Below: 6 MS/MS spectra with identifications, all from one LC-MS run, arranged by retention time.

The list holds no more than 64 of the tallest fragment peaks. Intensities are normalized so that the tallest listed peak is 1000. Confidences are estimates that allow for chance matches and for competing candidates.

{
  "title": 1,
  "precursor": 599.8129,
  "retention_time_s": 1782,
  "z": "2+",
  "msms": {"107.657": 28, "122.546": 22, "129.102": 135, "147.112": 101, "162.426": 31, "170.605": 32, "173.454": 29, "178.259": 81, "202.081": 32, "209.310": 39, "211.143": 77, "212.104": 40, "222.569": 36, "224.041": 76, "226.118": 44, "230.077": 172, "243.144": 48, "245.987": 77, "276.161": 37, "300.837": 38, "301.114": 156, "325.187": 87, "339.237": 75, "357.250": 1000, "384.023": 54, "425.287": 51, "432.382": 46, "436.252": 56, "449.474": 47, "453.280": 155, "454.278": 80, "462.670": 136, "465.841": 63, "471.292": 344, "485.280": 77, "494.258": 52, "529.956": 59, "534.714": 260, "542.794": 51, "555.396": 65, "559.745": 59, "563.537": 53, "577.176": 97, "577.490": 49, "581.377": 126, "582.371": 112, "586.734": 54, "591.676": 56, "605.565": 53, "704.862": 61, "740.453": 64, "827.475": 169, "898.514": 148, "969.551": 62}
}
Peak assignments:
147.112 → y1
740.453 → y7
827.475 → y8
898.514 → y9
969.551 → y10
485.280 → y10²⁺
542.794 → y11²⁺
230.077 → b2
301.114 → b3
129.102 → y1-H2O
202.081 → a2
Plausible peptides:
* NDAASAGHISKK - confident
Intensity explained: 22%

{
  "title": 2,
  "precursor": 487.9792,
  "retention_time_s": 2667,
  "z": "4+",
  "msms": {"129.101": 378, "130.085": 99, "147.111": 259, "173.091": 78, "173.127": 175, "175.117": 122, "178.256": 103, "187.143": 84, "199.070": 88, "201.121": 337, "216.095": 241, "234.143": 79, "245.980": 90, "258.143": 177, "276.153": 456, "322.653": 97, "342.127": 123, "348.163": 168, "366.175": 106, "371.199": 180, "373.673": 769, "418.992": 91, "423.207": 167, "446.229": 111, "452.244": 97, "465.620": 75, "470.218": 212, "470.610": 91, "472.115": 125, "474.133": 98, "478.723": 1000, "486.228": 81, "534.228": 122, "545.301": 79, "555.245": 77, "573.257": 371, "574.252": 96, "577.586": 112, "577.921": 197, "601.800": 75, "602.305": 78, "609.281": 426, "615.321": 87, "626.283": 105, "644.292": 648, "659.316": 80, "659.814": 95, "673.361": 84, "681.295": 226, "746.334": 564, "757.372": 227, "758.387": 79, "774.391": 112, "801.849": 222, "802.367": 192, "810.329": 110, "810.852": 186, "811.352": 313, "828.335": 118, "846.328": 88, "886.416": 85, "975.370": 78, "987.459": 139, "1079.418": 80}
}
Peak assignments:
147.111 → y1
234.143 → y2
371.199 → y3
486.228 → y4
573.257 → y5
644.292 → y6
322.653 → y6²⁺
757.372 → y7
886.416 → y8
987.459 → y9
601.800 → y11²⁺
659.316 → y12²⁺
746.334 → y13²⁺
810.852 → y14²⁺
201.121 → b2
129.101 → y1-H2O
130.085 → y1-NH3
555.245 → y5-H2O
626.283 → y6-H2O
801.849 → y14-H2O²⁺
173.127 → a2
602.305 → y11²⁺+i
659.814 → y12²⁺+i
811.352 → y14²⁺+i
Plausible peptides:
* LSQEC[+71.0371]DSKTEIASDHSK - fairly confident

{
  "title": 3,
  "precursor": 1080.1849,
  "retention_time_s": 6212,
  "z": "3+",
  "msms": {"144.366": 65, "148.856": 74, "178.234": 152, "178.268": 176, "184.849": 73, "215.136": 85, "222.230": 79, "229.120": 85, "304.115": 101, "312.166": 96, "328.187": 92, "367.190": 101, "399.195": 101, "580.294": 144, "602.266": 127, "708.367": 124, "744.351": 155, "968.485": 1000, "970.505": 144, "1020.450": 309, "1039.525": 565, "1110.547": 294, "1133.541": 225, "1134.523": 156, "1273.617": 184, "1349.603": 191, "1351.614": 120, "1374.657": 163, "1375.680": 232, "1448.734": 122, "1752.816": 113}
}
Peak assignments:
708.367 → y6
968.485 → y8
1039.525 → y9
1110.547 → y10
1273.617 → y11
1374.657 → y12
744.351 → b7
1020.450 → b9
1133.541 → b10
1349.603 → b12
229.120 → int. DI
304.115 → int. TDS
399.195 → int. QNVG
Plausible peptides:
* GGGC[+71.0371]RLEFELTDSLSDITYAAPYQNVGYK - fairly confident

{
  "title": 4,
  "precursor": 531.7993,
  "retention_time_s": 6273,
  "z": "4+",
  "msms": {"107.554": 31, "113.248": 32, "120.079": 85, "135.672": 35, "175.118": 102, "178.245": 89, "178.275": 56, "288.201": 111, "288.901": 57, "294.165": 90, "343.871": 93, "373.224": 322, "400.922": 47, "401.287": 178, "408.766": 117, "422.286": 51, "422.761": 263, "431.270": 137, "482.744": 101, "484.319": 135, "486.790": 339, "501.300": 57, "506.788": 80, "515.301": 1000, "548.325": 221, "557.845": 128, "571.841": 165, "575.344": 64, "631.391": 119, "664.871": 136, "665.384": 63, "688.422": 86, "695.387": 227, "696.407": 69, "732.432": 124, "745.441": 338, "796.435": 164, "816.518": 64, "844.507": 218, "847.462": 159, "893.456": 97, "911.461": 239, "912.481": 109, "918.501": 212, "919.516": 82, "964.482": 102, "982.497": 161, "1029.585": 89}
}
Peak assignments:
175.118 → y1
288.201 → y2
401.287 → y3
548.325 → y4
695.387 → y5
796.435 → y6
911.461 → y7
982.497 → y8
294.165 → b2
575.344 → b5
688.422 → b6
745.441 → b7
373.224 → b7²⁺
844.507 → b8
422.761 → b8²⁺
486.790 → b9²⁺
1029.585 → b10
515.301 → b10²⁺
343.871 → b10³⁺
571.841 → b11²⁺
664.871 → b13²⁺
484.319 → y4-CH4SO
631.391 → y5-CH4SO
732.432 → y6-CH4SO
847.462 → y7-CH4SO
893.456 → y7-H2O
918.501 → y8-CH4SO
964.482 → y8-H2O
482.744 → y8-H2O²⁺
506.788 → b10-NH3²⁺
816.518 → a8
120.079 → imm. F
Plausible peptides:
* HRPIALGVQGLADTFM(ox)LLR - confident
Intensity explained: 84%

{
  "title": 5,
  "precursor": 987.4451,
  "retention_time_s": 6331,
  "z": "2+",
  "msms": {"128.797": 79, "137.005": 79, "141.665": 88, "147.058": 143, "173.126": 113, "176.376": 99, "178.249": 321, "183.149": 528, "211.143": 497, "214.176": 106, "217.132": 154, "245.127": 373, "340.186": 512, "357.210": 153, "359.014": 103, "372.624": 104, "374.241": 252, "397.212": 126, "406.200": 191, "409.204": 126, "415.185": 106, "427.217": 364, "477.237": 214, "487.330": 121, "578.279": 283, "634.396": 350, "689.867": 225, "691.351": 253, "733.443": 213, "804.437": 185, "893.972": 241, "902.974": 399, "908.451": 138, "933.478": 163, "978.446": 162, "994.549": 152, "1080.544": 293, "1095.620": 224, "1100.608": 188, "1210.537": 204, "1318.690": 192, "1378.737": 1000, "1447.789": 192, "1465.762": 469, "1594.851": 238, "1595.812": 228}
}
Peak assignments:
406.200 → y4
477.237 → y5
578.279 → y6
691.351 → y7
804.437 → y8
933.478 → y9
1080.544 → y10
978.446 → prec-H2O²⁺
Plausible peptides:
* TGC[+71.0371]GEM[+15.9949]DLFEILTAGSDK - fairly confident

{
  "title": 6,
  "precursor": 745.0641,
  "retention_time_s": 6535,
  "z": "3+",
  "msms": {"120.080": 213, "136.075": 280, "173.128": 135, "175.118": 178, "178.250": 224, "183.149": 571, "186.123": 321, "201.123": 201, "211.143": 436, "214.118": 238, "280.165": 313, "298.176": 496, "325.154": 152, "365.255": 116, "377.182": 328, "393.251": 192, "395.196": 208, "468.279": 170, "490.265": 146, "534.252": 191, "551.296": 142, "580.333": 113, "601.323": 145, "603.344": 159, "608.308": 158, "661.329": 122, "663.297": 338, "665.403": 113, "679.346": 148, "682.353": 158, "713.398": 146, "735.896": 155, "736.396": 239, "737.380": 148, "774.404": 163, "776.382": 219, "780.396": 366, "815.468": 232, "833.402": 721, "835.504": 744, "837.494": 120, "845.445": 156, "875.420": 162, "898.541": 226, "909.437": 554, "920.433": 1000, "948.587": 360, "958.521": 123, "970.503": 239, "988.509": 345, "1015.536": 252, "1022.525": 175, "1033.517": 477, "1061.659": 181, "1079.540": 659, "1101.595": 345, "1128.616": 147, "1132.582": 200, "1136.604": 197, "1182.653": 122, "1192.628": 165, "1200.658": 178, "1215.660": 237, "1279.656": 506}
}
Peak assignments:
175.118 → y1
534.252 → y4
663.297 → y5
776.382 → y6
833.402 → y7
920.433 → y8
1033.517 → y9
1132.582 → y10
875.420 → b10
988.509 → b11
1101.595 → b12
1200.658 → b13
970.503 → b11-H2O
1182.653 → b13-H2O
120.080 → imm. F
Plausible peptides:
* FGVEGGLGGTLLVLSGIETEER - fairly confident
Intensity explained: 29%
Probable second peptide in the scan: NVYLLPQTNQLLGLYTIIR, 3+, precursor 744.76. Ions: b2 214.118, b3 377.182, b4 490.265, y5 665.403, y7 835.504, y8 948.587

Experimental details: The sample: organism: Saccharomyces cerevisiae. Digest: trypsin. Fragmented by HCD.